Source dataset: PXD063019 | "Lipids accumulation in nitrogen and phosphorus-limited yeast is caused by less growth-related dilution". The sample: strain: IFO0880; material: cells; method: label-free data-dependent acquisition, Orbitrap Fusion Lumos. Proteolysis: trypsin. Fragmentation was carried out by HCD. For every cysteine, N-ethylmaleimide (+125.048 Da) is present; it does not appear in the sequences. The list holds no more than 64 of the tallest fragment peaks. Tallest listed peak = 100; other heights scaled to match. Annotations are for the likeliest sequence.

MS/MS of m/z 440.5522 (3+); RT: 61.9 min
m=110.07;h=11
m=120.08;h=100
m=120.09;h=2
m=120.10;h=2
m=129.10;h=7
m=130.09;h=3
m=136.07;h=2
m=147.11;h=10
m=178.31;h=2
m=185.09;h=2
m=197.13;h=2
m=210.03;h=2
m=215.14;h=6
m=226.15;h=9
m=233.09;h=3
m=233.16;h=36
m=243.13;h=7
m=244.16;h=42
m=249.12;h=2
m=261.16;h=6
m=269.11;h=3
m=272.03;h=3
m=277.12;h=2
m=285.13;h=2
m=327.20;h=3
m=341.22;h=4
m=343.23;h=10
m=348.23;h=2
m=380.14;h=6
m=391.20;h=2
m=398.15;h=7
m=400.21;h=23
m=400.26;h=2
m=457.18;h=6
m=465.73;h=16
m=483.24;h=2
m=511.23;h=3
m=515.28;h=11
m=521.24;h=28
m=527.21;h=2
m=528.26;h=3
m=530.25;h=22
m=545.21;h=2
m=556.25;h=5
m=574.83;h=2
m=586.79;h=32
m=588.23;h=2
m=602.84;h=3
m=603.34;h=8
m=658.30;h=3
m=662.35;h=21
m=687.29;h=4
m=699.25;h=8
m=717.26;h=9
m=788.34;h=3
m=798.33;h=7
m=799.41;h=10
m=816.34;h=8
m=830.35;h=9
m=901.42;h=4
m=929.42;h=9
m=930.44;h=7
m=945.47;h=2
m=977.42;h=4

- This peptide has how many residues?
  11 amino acid residues.

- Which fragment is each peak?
  - y1 +K, 147.11
- y2 +P, 244.16
- y3 +V, 343.23
- y5 +GD, 515.28
- y6 +F, 662.35
- y7 +H, 799.41
- y7^2, 400.21
- y8 +M, 930.44
- y8^2, 465.73
- y9^2 +E, 530.25
- y10^2 +L, 586.79
- b2 +FL, 261.16
- b4 +EM, 521.24
- b5 +H, 658.30
- b8 +FGD, 977.42
- y1-H2O, 129.10
- y1-NH3, 130.09
- y2-H2O, 226.15
- y7-H2O^2, 391.20
- a2, 233.16
- internal VP, 197.13
- internal LE-CO, 215.14
- internal LE, 243.13
- internal MH, 269.11
- internal HF, 285.13
- internal EMH-H2O, 380.14
- internal EMH, 398.15
- internal HFGD, 457.18
- internal LEMH, 511.23
- internal EMHF, 545.21
- imm H, 110.07
- imm F, 120.08

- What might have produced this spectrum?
  1) FLEMHFGDVPK (prob. 99%)

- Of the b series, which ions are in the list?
  b2, b4, b5 and b8.